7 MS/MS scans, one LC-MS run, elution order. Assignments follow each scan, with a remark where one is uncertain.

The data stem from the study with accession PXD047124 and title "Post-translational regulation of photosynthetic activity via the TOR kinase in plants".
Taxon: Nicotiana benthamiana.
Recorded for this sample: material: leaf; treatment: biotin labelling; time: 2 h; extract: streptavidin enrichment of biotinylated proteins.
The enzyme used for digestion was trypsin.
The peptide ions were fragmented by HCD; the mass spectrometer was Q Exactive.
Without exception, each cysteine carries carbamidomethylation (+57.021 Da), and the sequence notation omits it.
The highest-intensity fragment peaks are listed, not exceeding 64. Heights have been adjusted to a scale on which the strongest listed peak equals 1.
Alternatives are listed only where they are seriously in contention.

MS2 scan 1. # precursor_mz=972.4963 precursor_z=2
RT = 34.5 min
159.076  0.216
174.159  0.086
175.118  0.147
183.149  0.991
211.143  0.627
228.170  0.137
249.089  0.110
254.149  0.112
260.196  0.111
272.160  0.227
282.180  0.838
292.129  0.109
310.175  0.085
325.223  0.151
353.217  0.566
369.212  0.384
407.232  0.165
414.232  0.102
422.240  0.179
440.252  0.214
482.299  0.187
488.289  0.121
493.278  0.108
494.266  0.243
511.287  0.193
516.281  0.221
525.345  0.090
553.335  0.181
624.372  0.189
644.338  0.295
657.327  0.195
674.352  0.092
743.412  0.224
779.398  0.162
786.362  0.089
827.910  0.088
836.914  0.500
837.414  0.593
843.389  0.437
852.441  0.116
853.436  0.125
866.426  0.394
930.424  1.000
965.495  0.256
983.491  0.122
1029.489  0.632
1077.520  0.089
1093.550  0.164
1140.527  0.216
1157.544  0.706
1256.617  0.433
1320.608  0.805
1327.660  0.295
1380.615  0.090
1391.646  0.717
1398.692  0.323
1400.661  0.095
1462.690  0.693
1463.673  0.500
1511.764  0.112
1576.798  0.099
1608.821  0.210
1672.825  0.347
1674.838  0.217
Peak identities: 260.196: y2 +IK | 407.232: y3 +M[+15.9949] | 494.266: y4 +S | 657.327: y5 +Y | 786.362: y6 +E | 843.389: y7 +G | 930.424: y8 +S | 1029.489: y9 +V | 1157.544: y10 +Q | 1320.608: y11 +Y | 1391.646: y12 +A | 1462.690: y13 +A | 1672.825: y15 +PI | 836.914: y15++ | 159.076: b2 +SA | 272.160: b3 +L | 369.212: b4 +P | 482.299: b5 +I | 553.335: b6 +A | 624.372: b7 +A | 779.398: y7-CH4SO | 866.426: y8-CH4SO | 965.495: y9-CH4SO | 1093.550: y10-CH4SO | 1140.527: y10-NH3 | 1256.617: y11-CH4SO | 1327.660: y12-CH4SO | 1398.692: y13-CH4SO | 1511.764: y14-CH4SO | 1608.821: y15-CH4SO | 827.910: y15-H2O++ | 254.149: b3-H2O | 183.149: internal-LP-CO | 211.143: internal-LP | 282.180: internal-ALP | 292.129: internal-YQ | 353.217: internal-PIAA | 516.281: internal-PIAAY | 644.338: internal-PIAAYQ | 837.414: y15++ iso1
Proposed sequence: SALPIAAYQVSGEYSM[+15.9949]IK
Confidence: secure
Next best: none
Calculated mass: 1942.9710 Da; Precursor error: +3.6 ppm; Explained intensity: 81%

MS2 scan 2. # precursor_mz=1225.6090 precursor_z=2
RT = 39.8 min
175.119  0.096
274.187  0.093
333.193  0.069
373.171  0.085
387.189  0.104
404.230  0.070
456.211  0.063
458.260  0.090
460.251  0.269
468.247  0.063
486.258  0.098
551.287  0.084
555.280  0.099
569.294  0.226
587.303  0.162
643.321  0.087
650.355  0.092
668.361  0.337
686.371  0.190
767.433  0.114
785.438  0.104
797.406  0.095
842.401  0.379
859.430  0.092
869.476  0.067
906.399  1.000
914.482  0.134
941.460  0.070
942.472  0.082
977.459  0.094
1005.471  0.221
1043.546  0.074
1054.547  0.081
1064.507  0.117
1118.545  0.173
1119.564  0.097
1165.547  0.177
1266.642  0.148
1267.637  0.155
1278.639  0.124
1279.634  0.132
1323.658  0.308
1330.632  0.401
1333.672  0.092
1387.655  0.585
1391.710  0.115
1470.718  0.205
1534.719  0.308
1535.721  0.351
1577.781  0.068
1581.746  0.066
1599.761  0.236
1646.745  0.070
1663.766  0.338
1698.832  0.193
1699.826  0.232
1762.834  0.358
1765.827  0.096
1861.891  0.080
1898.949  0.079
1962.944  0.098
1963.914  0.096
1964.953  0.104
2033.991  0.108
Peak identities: 175.119: y1 +R | 274.187: y2 +V | 460.251: y4 +GE | 1964.953: y18 | 387.189: b4 | 486.258: b5 +V | 587.303: b6 +T | 686.371: b7 +V | 785.438: b8 +V | 914.482: b9 +E | 468.247: b5-H2O | 569.294: b6-H2O | 668.361: b7-H2O | 767.433: b8-H2O | 1043.546: b10-H2O | 458.260: a5 | 373.171: internal-GSEV
Proposed sequence: LGSEVTVVEFAADIVPTM[+15.9949]DGEVR
Confidence: probable
Next best: none
Calculated mass: 2449.2047 Da; Precursor error: -0.5 ppm; Explained intensity: 22%

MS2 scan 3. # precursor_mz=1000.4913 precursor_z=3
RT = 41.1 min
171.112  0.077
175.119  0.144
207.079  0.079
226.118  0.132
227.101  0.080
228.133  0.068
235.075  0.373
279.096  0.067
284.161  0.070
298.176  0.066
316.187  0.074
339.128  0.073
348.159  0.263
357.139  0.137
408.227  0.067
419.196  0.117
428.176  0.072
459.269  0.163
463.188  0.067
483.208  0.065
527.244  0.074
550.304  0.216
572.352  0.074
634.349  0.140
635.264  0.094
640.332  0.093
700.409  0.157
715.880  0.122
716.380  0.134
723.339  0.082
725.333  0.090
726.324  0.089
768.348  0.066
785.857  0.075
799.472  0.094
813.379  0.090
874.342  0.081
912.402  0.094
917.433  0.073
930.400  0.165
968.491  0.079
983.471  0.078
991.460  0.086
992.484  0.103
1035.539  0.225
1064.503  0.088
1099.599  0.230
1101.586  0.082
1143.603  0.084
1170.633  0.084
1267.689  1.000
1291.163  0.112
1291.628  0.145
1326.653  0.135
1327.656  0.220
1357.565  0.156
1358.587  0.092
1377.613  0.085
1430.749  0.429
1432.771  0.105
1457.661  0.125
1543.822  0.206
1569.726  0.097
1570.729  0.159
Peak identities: 1099.599: y9 | 550.304: y9++ | 1170.633: y10 +A | 1267.689: y11 +P | 634.349: y11++ | 1430.749: y12 +Y | 715.880: y12++ | 1543.822: y13 +I | 1035.539: y19++ | 1326.653: y24++ | 235.075: b2 +M[+15.9949]S | 348.159: b3 +I | 419.196: b4 +A | 930.400: b8 | 1357.565: b13 | 1569.726: b15 +VI | 284.161: b3-CH4SO | 207.079: a2 | 171.112: internal-AV | 227.101: internal-PE | 357.139: internal-PGSD | 428.176: internal-PGSDA | 527.244: internal-PGSDAV | 716.380: y12++ iso1 | 1570.729: b15 iso1
Proposed sequence: M[+15.9949]SIASFYNPGSDAVIYPAPELLEKENK
Confidence: uncertain
Next best: M[+15.9949]SLASFYNPGSDAVIYPAPELLEKENK (uncertain)

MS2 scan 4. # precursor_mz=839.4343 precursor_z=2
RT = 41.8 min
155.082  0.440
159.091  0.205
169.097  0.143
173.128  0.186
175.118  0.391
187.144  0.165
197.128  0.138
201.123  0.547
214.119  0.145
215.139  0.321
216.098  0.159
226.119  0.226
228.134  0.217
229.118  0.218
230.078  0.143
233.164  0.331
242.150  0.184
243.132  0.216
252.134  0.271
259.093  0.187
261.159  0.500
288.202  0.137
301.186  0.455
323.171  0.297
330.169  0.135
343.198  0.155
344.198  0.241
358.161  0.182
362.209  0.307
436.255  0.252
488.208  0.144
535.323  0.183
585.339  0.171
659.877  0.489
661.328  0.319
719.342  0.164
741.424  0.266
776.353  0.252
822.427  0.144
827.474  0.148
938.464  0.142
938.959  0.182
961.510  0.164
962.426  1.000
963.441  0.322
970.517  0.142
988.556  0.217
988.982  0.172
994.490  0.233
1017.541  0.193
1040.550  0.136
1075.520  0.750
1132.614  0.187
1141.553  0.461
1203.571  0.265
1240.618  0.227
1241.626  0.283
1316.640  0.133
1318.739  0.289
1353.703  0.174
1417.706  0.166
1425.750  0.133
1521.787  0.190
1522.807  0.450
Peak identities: 175.118: y1 +R | 661.328: y6 | 776.353: y7 +D | 962.426: y8 +W | 1075.520: y9 +I | 1203.571: y10 +Q | 1316.640: y11 +L | 1417.706: y12 +T | 261.159: b2 +LF | 362.209: b3 +T | 1017.541: b8 | 344.198: b3-H2O | 585.339: b5-H2O | 233.164: a2 | 343.198: internal-TLQ | 159.091: W immonium
Proposed sequence: LFTLQIWDTAGQER
Confidence: secure
Next best: none
Calculated mass: 1676.8522 Da; Precursor error: +1.1 ppm; Explained intensity: 33%
Further peaks fit a co-eluting peptide: GPPALVFNFSQLEEK, charge 2, m/z 838.44; its peaks: 155.082: b2 | 252.134: b3 | 323.171: b4 | 436.255: b5 | 535.323: b6 | 994.490: y8 | 1141.553: y9 | 1240.618: y10 | 1353.703: y11 | 1521.787: y13

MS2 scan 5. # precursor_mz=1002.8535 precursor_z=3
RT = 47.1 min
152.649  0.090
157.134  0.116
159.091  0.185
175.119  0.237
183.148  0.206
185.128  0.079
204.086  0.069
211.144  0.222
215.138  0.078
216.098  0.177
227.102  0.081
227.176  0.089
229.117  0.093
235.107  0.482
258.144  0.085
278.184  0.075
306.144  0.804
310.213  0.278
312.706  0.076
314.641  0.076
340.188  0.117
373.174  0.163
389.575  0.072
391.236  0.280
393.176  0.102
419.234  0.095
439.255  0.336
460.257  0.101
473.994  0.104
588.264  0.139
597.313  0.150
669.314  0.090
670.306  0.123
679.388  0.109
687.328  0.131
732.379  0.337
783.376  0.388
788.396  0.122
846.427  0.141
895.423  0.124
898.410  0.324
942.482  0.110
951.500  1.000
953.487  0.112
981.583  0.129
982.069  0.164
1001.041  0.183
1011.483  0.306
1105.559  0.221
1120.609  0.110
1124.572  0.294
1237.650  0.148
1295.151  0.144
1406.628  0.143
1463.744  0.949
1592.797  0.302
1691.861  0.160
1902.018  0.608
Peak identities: 175.119: y1 +R | 460.257: y4 +GID | 597.313: y5 +H | 783.376: y7 +GE | 898.410: y8 +D | 1011.483: y9 +L | 1124.572: y10 +L | 1237.650: y11 +I | 1463.744: y13 +PE | 732.379: y13++ | 1592.797: y14 +E | 1691.861: y15 +V | 846.427: y15++ | 1902.018: y17 +PI | 951.500: y17++ | 1001.041: y18++ +V | 235.107: b2 +YA | 306.144: b3 +A | 419.234: b4 +I | 1105.559: b11 | 788.396: y14-NH3++ | 942.482: y17-H2O++ | 1120.609: y21-H2O++ | 391.236: a4 | 157.134: internal-AI-CO | 183.148: internal-PI-CO | 185.128: internal-AI | 211.144: internal-PI | 216.098: internal-SQ | 227.102: internal-EP | 227.176: internal-IL | 229.117: internal-VE | 258.144: internal-SGL | 310.213: internal-LVP | 340.188: internal-PEI | 373.174: internal-DSGL | 439.255: internal-PIVE
Proposed sequence: YAAISQDSGLVPIVEPEILLDGEHGIDR
Confidence: secure
Next best: none
Calculated mass: 3005.5346 Da; Precursor error: +1.4 ppm; Explained intensity: 81%

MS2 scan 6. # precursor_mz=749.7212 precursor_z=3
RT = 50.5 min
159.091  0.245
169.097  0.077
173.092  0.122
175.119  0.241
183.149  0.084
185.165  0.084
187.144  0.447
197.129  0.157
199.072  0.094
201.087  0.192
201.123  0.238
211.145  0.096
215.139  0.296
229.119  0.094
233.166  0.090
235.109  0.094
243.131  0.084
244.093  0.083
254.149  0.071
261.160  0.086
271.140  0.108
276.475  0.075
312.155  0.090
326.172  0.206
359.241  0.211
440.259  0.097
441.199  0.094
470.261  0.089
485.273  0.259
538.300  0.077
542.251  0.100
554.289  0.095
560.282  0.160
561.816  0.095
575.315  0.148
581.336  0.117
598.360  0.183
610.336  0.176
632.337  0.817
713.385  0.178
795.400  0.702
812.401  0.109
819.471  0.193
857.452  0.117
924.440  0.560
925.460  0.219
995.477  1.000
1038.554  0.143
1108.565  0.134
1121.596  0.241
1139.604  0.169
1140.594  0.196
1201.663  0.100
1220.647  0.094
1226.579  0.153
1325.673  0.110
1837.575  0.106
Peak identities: 175.119: y1 +R | 359.241: y3 +AL | 575.315: y5 +TD | 632.337: y6 +G | 795.400: y7 +Y | 924.440: y8 +E | 995.477: y9 +A | 1108.565: y10 +I | 215.139: b2 +TL | 485.273: b5 +GNV | 598.360: b6 +I | 713.385: b7 +D | 1038.554: b10 +PLD | 1139.604: b11 +T | 197.129: b2-H2O | 254.149: b3-H2O | 581.336: b6-NH3 | 1121.596: b11-H2O | 187.144: a2 | 173.092: internal-AE-CO | 183.149: internal-PL-CO | 201.087: internal-AE | 201.123: internal-ID-CO | 211.145: internal-PL | 229.119: internal-ID | 271.140: internal-GNV | 326.172: internal-IDP | 441.199: internal-DPLD
Proposed sequence: TLGNVIDPLDTIAEYGTDALR
Confidence: secure
Next best: none
Calculated mass: 2246.1430 Da; Precursor error: -0.6 ppm; Explained intensity: 68%

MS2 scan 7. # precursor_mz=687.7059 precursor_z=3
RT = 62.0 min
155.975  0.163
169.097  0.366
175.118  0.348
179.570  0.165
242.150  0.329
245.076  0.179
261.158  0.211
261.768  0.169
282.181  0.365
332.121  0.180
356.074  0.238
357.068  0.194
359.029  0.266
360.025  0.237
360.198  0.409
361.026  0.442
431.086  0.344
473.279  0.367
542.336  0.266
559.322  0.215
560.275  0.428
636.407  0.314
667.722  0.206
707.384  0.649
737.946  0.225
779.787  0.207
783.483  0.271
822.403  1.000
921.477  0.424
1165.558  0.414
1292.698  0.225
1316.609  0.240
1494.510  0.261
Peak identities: 175.118: y1 +R | 360.198: y3 +GQ | 473.279: y4 +L | 707.384: y6 +SF | 822.403: y7 +D | 921.477: y8 +V | 1165.558: y10 +DE | 242.150: b2 +LQ | 636.407: b6 | 783.483: b7 +F | 169.097: internal-PA | 245.076: internal-DE | 261.158: internal-IF | 282.181: internal-PAI | 542.336: internal-PAIIF
Proposed sequence: LQPAIIFIDEVDSFLGQR
Confidence: secure
Next best: none
Calculated mass: 2060.0942 Da; Precursor error: +0.8 ppm; Explained intensity: 57%